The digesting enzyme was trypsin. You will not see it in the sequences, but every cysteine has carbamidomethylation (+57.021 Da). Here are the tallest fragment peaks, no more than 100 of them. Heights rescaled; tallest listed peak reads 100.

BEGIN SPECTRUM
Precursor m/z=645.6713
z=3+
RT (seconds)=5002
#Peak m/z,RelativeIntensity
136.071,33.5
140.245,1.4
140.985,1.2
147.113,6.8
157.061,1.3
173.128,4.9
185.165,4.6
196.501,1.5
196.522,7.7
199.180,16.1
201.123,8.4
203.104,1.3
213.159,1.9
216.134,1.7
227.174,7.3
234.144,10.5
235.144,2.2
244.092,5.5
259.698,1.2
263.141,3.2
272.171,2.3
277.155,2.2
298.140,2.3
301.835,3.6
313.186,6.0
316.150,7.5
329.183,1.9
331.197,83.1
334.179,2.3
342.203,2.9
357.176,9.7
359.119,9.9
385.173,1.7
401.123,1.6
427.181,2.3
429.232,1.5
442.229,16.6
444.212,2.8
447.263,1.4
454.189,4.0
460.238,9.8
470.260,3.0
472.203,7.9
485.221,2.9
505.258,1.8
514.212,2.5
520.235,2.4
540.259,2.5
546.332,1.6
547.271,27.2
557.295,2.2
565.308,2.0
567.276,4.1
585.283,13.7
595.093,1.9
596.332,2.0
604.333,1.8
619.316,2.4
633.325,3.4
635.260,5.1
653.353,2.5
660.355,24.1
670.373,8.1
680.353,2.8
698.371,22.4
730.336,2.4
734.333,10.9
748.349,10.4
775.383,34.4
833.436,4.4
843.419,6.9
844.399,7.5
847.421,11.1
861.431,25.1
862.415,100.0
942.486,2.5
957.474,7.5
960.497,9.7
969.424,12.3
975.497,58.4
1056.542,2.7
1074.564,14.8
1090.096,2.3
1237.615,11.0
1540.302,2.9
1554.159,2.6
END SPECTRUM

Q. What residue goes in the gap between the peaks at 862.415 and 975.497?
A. They sit 113.082 apart, and that matches leucine or isoleucine (L/I) (residue mass 113.084).

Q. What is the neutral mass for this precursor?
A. 1933.992 Da, obtained as 3 × (m/z − 1.00728).

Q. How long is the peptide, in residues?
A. 18 residues in total.

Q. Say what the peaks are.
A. 147.113 -> y1 +K, 234.144 -> y2 +S, 331.197 -> y3 +P, 460.238 -> y4 +E, 547.271 -> y5 +S, 660.355 -> y6 +L, 775.383 -> y7 +D, 862.415 -> y8 +S, 975.497 -> y9 +I, 1074.564 -> y10 +V, 1237.615 -> y11 +Y, 619.316 -> y11++, 227.174 -> b2 +LL, 342.203 -> b3 +D, 585.283 -> b6 +DAG, 698.371 -> b7 +I, 861.431 -> b8 +Y, 960.497 -> b9 +V, 216.134 -> y2-H2O, 313.186 -> y3-H2O, 442.229 -> y4-H2O, 844.399 -> y8-H2O, 1056.542 -> y10-H2O, 567.276 -> b6-H2O, 680.353 -> b7-H2O, 843.419 -> b8-H2O, 942.486 -> b9-H2O, 199.180 -> a2, 557.295 -> a6, 670.373 -> a7, 833.436 -> a8, 173.128 -> IS-CO internal, 185.165 -> VI-CO internal, 201.123 -> IS internal, 213.159 -> VI internal, 244.092 -> DAG internal, 277.155 -> IY internal, 298.140 -> ISD-H2O internal, 316.150 -> ISD internal, 357.176 -> DAGI internal, 359.119 -> DDAG internal, 429.232 -> ISDL internal

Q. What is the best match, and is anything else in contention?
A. LLDDAGIYVISDLSEPSK
Estimated confidence: 99%

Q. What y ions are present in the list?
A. y1, y2, y3, y4, y5, y6, y7, y8, y9, y10 and y11.

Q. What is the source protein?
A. 1,3-beta-glucanosyltransferase (SMACR_05105, A0A8S8ZMX4), residues 105 to 122.